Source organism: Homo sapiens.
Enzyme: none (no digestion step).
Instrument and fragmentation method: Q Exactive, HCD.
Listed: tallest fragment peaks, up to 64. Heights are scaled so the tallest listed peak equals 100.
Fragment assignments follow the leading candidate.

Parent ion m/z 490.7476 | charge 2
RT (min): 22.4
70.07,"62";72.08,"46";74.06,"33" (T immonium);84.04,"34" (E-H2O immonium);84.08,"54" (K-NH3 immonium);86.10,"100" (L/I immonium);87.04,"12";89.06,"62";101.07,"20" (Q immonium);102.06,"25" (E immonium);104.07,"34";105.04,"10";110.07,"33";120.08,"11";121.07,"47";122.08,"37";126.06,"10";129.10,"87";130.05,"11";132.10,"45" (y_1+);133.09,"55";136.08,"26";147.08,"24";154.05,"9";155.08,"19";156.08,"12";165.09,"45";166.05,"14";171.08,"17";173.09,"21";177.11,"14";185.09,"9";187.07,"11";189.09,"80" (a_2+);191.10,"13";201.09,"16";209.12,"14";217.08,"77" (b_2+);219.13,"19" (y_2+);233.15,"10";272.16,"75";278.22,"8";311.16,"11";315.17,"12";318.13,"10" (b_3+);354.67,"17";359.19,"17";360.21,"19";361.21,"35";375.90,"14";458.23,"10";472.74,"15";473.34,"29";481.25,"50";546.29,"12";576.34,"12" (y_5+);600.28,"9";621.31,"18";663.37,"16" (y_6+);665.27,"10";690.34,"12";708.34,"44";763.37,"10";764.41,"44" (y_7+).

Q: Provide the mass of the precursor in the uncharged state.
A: 979.481 Da, from (m/z − 1.00728) × 2.

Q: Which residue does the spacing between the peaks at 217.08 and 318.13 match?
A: That is a gap of 101.05, so it matches threonine (T) (residue mass 101.05).

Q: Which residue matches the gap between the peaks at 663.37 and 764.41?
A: The match is threonine (T): gap 101.04, residue mass 101.05.

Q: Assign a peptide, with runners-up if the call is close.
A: SETSTKQSL
Posterior probability: 98%
Other contenders: none

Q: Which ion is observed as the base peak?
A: m/z 86.10 represents L/I immonium, namely the immonium ion of leucine or isoleucine.